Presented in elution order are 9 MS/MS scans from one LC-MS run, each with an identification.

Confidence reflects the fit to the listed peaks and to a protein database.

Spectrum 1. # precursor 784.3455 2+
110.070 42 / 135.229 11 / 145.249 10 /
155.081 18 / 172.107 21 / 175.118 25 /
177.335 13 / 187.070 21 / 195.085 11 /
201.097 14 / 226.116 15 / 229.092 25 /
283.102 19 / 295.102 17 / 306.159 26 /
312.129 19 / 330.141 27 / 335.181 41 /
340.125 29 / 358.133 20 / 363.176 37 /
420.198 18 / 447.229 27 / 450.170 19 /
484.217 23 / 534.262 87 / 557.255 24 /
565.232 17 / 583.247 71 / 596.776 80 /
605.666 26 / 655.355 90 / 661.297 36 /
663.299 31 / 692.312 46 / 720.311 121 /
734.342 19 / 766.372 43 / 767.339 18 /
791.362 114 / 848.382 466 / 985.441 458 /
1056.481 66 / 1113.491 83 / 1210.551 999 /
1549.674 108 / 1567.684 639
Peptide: GGGGEPGAHGGAESGASGR
Probability: 99%
Matched intensity: 89%
Fragment ions: imm. H (110.070); internal PG (155.081); y_1 (175.118); internal GE (187.070); internal HG (195.085); a_4 (201.097); internal PGA (226.116); b_4 (229.092); a_5 (330.141); b_5-H2O (340.125); b_5 (358.133); internal PGAH (363.176); internal PGAHG (420.198); y_5 (447.229); y_11-H2O++ (484.217); y_6 (534.262); y_13++ (557.255); b_8-H2O (565.232); b_8 (583.247); y_14-H2O++ (596.776); y_15-H2O++ (661.297); y_7 (663.299); a_9 (692.312); b_9 (720.311); y_8 (734.342); y_9 (791.362); y_10 (848.382); y_11 (985.441); y_12 (1056.481); y_13 (1113.491); y_14 (1210.551); precursor (1567.684)

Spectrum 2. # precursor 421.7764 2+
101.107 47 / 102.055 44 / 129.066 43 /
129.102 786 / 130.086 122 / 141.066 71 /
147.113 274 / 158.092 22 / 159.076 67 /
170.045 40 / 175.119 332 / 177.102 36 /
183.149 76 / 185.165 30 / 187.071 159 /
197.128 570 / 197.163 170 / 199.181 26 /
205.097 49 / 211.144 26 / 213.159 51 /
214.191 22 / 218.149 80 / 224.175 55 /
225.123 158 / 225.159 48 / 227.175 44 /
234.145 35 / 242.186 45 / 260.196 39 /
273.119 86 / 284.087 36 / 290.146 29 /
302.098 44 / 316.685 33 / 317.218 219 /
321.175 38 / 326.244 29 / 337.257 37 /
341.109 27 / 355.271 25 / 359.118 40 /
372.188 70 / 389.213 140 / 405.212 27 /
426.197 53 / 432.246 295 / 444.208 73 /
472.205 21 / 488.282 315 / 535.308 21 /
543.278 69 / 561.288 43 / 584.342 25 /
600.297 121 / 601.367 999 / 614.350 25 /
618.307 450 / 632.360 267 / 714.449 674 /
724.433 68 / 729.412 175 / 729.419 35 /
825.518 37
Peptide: KLLVVDR
Probability: 99%
Matched intensity: 37%
Fragment ions: a_1 (101.107); y_1-NH3 (158.092); y_1 (175.119); a_2 (214.191); b_2-H2O (224.175); b_2-NH3 (225.159); b_2 (242.186); y_2-NH3 (273.119); y_2 (290.146); internal LLV (326.244); b_3-H2O (337.257); b_3 (355.271); y_3-NH3 (372.188); y_3 (389.213); y_4 (488.282); y_5-NH3 (584.342); y_5 (601.367); y_6 (714.449)

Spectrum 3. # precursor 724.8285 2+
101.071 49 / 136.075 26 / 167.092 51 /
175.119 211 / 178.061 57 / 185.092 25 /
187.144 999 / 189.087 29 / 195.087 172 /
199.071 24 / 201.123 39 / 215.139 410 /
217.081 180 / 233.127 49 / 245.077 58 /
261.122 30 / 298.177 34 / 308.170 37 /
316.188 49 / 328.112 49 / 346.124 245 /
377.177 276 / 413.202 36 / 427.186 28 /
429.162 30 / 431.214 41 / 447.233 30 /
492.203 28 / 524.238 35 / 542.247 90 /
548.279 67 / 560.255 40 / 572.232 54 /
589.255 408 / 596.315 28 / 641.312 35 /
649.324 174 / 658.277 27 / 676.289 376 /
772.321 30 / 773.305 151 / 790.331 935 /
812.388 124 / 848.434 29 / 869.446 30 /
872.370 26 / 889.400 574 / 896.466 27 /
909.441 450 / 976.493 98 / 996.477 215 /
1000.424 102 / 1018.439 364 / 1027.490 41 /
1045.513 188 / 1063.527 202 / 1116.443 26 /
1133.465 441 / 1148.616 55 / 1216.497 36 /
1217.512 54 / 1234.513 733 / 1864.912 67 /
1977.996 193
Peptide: TLTDEVNSPDSDR
Probability: 99%
Matched intensity: 73%
Fragment ions: y_1 (175.119); internal SP (185.092); a_2 (187.144); internal TD-CO (189.087); internal TD-H2O (199.071); b_2 (215.139); internal TD (217.081); internal DE (245.077); b_3-H2O (298.177); b_3 (316.188); internal TDE-H2O (328.112); internal TDE (346.124); y_3 (377.177); b_4-H2O (413.202); b_4 (431.214); y_4 (492.203); b_5-H2O (542.247); b_5 (560.255); y_5-NH3 (572.232); y_5 (589.255); b_6-H2O (641.312); y_6-H2O (658.277); y_6 (676.289); y_7-H2O (772.321); y_7-NH3 (773.305); y_7 (790.331); y_8-NH3 (872.370); y_8 (889.400); y_9-H2O (1000.424); y_9 (1018.439); y_10-NH3 (1116.443); y_10 (1133.465); y_11-H2O (1216.497); y_11 (1234.513)

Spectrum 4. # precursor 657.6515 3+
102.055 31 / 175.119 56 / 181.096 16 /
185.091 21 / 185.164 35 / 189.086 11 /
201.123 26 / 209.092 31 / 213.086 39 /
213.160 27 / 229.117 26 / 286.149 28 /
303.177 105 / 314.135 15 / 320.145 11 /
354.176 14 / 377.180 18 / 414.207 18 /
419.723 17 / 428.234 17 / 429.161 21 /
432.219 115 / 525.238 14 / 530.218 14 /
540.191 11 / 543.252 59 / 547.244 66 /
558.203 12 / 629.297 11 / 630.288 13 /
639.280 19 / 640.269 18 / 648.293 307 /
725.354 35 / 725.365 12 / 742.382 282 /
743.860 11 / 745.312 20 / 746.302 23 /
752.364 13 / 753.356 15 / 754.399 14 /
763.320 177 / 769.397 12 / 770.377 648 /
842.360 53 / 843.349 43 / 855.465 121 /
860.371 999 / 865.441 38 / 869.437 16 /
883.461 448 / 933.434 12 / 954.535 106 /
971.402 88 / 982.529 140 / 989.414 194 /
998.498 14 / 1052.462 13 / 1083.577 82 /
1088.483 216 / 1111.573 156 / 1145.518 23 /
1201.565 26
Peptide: ERQENILVEPDTDEQR
Probability: 99%
Matched intensity: 93%
Fragment ions: a_1 (102.055); y_1 (175.119); internal PD-CO (185.091); internal LV-CO (185.164); internal VE-CO (201.123); internal PD (213.086); internal LV (213.160); internal VE (229.117); b_2 (286.149); y_2 (303.177); internal PDT (314.135); b_5-H2O++ (320.145); b_6-NH3++ (377.180); b_3 (414.207); internal PDTD (429.161); y_3 (432.219); b_4-H2O (525.238); y_4-NH3 (530.218); b_4 (543.252); y_4 (547.244); internal PDTDE (558.203); y_5-H2O (630.288); b_5-H2O (639.280); b_5-NH3 (640.269); y_5 (648.293); a_6 (742.382); y_6-H2O (745.312); b_6-H2O (752.364); b_6-NH3 (753.356); y_6 (763.320); b_6 (770.377); y_7-H2O (842.360); y_7-NH3 (843.349); a_7 (855.465); y_7 (860.371); b_7 (883.461); a_8 (954.535); y_8-H2O (971.402); b_8 (982.529); y_8 (989.414); a_9 (1083.577); y_9 (1088.483); b_9 (1111.573); y_10 (1201.565)

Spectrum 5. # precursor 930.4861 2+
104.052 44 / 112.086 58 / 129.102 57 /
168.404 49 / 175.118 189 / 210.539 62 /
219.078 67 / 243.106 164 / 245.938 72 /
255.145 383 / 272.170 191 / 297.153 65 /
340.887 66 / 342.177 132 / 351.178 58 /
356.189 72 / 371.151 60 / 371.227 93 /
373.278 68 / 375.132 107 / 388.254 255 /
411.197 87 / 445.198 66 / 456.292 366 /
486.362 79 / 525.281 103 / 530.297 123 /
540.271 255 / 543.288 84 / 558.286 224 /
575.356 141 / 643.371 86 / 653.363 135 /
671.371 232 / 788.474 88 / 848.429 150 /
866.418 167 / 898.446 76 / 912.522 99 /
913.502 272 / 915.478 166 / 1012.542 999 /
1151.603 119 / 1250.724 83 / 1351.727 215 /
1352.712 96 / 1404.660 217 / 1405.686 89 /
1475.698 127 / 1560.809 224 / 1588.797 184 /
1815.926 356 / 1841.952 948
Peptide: MSSSVTVRPVSSGEALPR
Probability: 90%
Matched intensity: 41%
Fragment ions: imm. M (104.052); imm. R-NH3 (112.086); y_1 (175.118); b_2 (219.078); y_2-NH3 (255.145); y_2 (272.170); b_4-H2O (375.132); y_4 (456.292); b_8 (848.429); y_9-NH3 (898.446); y_9 (915.478); y_10 (1012.542); y_11-NH3 (1151.603); y_13-NH3 (1351.727); b_14 (1404.660); b_15 (1475.698); b_16 (1588.797)

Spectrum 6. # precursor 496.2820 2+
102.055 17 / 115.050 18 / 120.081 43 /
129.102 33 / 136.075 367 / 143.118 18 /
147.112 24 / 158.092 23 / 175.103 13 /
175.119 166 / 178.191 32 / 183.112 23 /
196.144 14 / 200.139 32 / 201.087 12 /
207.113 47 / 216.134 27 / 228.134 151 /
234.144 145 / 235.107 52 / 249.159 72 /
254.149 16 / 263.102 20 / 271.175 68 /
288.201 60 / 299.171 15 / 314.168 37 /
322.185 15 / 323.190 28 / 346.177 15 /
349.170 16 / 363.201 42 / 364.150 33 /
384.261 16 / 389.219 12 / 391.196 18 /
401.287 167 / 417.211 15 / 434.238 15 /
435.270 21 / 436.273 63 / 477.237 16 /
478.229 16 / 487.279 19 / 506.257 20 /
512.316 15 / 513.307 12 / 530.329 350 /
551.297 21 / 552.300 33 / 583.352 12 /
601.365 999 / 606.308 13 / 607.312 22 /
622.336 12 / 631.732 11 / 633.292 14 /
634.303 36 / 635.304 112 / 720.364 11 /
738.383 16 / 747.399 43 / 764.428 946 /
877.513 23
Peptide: GGLYAELIR
Probability: 99%
Matched intensity: 78%
Fragment ions: imm. E (102.055); b_2 (115.050); imm. Y (136.075); y_1-NH3 (158.092); y_1 (175.119); a_3 (200.139); internal AE (201.087); internal YA-CO (207.113); b_3 (228.134); internal YA (235.107); y_2-NH3 (271.175); y_2 (288.201); internal AEL (314.168); a_4 (363.201); internal YAE (364.150); y_3-NH3 (384.261); b_4 (391.196); y_3 (401.287); precursor-H2O++ (487.279); y_4-H2O (512.316); y_4-NH3 (513.307); y_4 (530.329); y_5-H2O (583.352); y_5 (601.365); y_6-NH3 (747.399); y_6 (764.428); y_7 (877.513)

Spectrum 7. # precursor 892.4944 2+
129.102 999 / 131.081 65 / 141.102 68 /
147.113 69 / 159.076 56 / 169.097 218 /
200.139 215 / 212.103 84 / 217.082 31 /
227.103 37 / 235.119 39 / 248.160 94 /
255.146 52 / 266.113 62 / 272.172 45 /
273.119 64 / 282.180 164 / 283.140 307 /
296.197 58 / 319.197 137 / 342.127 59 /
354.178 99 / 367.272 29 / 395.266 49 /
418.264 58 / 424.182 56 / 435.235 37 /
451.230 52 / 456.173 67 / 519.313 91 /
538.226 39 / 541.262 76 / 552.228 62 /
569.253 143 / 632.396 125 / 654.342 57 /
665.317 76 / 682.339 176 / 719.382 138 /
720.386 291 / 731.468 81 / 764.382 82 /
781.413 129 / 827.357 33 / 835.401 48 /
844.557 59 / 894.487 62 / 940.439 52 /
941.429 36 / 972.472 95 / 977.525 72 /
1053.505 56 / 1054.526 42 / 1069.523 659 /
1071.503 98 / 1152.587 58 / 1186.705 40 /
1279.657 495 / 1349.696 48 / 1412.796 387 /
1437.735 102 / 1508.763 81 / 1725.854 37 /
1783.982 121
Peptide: GDAKPEDNLLVLTVATK
Probability: 99%
Matched intensity: 40%
Fragment ions: y_1-H2O (129.102); y_1 (147.113); y_2 (248.160); y_3 (319.197); internal PED (342.127); b_4-H2O (354.178); y_4 (418.264); b_5-H2O (451.230); internal PEDN (456.173); y_5 (519.313); internal PEDNL (569.253); y_6 (632.396); internal PEDNLL (682.339); y_7 (731.468); b_8 (827.357); y_8 (844.557); b_9 (940.439); b_11 (1152.587); y_11 (1186.705); b_13-NH3 (1349.696); y_13 (1412.796); precursor (1783.982)

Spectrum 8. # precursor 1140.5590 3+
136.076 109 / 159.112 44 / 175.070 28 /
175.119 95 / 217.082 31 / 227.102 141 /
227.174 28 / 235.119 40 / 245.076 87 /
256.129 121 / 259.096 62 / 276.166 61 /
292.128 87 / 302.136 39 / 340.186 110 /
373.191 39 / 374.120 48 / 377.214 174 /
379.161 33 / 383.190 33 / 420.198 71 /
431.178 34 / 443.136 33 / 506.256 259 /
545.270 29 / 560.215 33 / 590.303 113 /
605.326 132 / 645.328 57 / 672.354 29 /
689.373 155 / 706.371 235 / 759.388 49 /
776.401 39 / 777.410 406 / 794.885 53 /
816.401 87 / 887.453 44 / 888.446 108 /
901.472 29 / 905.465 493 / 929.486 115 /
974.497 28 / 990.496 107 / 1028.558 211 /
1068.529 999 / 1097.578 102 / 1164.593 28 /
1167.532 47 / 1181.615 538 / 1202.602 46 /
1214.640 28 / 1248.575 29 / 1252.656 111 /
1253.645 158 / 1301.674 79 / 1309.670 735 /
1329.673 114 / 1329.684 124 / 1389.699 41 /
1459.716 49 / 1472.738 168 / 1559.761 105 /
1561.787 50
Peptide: SSVPEIPHANGLVSVDEESYGALYQATVETTR
Probability: 99%
Matched intensity: 75%
Fragment ions: imm. Y (136.076); b_2 (175.070); y_1 (175.119); internal ES (217.082); internal PE (227.102); internal PH (235.119); internal DE (245.076); b_3-H2O (256.129); y_2 (276.166); internal YQ (292.128); internal SVD (302.136); internal PEI (340.186); internal DEE (374.120); y_3 (377.214); internal SYGA (379.161); internal PHAN (420.198); internal SVDE (431.178); y_4 (506.256); b_11++ (545.270); internal PHANGL (590.303); y_5 (605.326); y_6 (706.371); y_7 (777.410); y_8-H2O (887.453); y_8-NH3 (888.446); y_8 (905.465); y_9 (1068.529); y_10-NH3 (1164.593); y_10 (1181.615); b_12 (1202.602); y_11 (1252.656); b_13 (1301.674); y_12 (1309.670); y_13 (1472.738); y_14 (1559.761)

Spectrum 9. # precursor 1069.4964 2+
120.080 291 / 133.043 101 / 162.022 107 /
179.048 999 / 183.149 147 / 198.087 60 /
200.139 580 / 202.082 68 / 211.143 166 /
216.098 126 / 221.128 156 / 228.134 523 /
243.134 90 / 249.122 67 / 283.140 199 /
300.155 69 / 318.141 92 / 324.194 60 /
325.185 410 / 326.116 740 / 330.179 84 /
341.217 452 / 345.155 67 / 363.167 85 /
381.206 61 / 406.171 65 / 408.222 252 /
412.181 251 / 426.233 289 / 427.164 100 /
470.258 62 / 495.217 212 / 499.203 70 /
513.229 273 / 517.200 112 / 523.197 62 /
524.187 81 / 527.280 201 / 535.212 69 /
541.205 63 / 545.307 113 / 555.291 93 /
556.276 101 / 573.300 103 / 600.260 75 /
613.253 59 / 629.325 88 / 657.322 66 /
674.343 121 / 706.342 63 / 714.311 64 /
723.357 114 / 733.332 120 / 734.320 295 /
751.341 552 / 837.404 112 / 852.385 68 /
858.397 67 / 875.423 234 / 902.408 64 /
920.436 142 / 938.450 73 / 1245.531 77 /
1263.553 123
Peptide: NLIEGFNSPGQETPLNTFC(+57.02)
Probability: 99%
Matched intensity: 78%
Fragment ions: imm. F (120.080); imm. C(cam) (133.043); y_1 (179.048); internal PL-CO (183.149); internal NT-H2O (198.087); a_2 (200.139); internal NS (202.082); internal PL (211.143); internal NT (216.098); internal TF-CO (221.128); b_2 (228.134); internal IE (243.134); internal TF (249.122); internal PGQ (283.140); internal IEG (300.155); b_3-NH3 (324.194); internal PLN (325.185); y_2 (326.116); b_3 (341.217); internal NTF-H2O (345.155); internal NTF (363.167); internal GFNS (406.171); internal PGQE (412.181); internal TPLN (426.233); y_3 (427.164); b_4 (470.258); internal PGQET (513.229); y_4-H2O (523.197); b_5 (527.280); y_4 (541.205); internal PLNTF (573.300); b_6-NH3 (657.322); b_6 (674.343); y_6-H2O (733.332); y_6-NH3 (734.320); y_6 (751.341); y_7 (852.385); b_8-NH3 (858.397); b_8 (875.423); y_11 (1263.553)

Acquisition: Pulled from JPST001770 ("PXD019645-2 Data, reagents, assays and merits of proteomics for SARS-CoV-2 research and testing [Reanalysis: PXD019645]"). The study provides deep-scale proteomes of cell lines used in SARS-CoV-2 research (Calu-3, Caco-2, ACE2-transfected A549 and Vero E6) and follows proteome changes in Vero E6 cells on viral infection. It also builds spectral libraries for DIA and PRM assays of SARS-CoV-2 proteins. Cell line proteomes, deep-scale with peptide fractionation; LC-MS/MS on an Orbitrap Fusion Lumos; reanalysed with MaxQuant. The protease here was trypsin. The instrument used was Orbitrap Fusion Lumos.